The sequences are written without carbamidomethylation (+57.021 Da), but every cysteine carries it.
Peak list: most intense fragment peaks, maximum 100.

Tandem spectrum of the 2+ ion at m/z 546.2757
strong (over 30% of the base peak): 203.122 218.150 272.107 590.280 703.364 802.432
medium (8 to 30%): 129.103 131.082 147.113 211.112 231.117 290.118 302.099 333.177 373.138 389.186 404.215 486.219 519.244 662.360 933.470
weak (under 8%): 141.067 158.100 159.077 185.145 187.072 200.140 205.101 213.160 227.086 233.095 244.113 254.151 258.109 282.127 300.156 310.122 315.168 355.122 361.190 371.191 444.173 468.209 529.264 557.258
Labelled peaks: 147.113 y1 | 218.150 y2 | 333.177 y3 | 404.215 y4 | 519.244 y5 | 590.280 y6 | 703.364 y7 | 802.432 y8 | 933.470 y9 | 159.077 b2 | 290.118 b3 | 389.186 b4 | 129.103 y1-18 | 200.140 y2-18 | 315.168 y3-18 | 141.067 b2-18 | 272.107 b3-18 | 131.082 a2 | 361.190 a4 | 187.072 int(AD) | 203.122 int(MV-28) | 205.101 int(TM-28) | 213.160 int(VL) | 231.117 int(MV) | 233.095 int(TM) | 258.109 int(ADA) | 300.156 int(LAD) | 302.099 int(DAD) | 371.191 int(LADA) | 373.138 int(ADAD)
First choice: GTMVLADADAK (firm)
Modified residues: none
Formula: C45H78N12O17S
Precursor mass error: +3.6 ppm
Matched intensity: 87%
Bonds covered: 9 of 10
From protein: Large ribosomal subunit protein bL35 (rpmI, Q57AE3)
Protein positions: 46-56
Organism: Brucella abortus
Neutral mass: 1090.537 Da
Residues the ladder does not order: G1-T2

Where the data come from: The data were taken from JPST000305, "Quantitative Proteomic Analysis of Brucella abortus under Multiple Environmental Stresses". Sample source (organism): Brucella abortus. The protease here was trypsin. The peptides were measured on Q Exactive.